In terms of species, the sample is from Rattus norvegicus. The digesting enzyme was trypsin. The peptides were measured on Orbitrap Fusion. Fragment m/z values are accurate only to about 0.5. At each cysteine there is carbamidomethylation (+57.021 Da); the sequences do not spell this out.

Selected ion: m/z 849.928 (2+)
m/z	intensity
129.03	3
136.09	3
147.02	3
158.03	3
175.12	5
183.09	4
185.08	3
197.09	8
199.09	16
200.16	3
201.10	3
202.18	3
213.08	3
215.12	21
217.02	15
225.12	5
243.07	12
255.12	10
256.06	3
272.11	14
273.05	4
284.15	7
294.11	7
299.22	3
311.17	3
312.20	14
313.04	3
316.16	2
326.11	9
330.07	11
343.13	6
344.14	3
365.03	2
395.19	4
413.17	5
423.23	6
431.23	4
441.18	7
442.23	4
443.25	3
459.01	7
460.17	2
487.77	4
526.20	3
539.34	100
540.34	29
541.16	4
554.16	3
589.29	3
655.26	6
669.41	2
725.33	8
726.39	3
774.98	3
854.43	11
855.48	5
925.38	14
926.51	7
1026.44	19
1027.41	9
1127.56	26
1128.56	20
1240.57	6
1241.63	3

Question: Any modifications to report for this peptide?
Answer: Modifications to report: none.

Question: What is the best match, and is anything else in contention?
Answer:
  ELSEITTAEADPVAPR | confident

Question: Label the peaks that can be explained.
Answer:
* 539.34 = y5
* 540.34 = y5 isotope
* 1127.56 = y11
* 215.12 = a2
* 1128.56 = y11 isotope
* 1026.44 = y10
* 312.20 = b3-H2O
* 925.38 = y9
* 272.11 = y2
* 243.07 = b2
* 854.43 = y8
* 330.07 = b3
* 255.12 = y2-NH3
* 326.11 = y3-NH3
* 725.33 = y7
* 441.18 = b4-H2O
* 459.01 = b4
* 926.51 = y9 isotope
* 655.26 = b6-H2O
* 343.13 = y3
* 1240.57 = y12
* 225.12 = b2-H2O
* 855.48 = y8 isotope
* 175.12 = y1
* 431.23 = a4
* 442.23 = y4
* 554.16 = b5-H2O
* 1241.63 = y12 isotope
* 158.03 = y1-NH3
* 726.39 = y7 isotope
* 460.17 = b4 isotope

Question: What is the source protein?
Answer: Hamartin (Tsc1, Q9Z136), residues 485 to 500.

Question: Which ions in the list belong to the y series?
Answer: y1, y2, y3, y4, y5, y7, y8, y9, y10, y11 and y12.

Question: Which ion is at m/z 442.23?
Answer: For m/z 442.23, the assignment is y4: the last 4 residues (VAPR), charge 1+.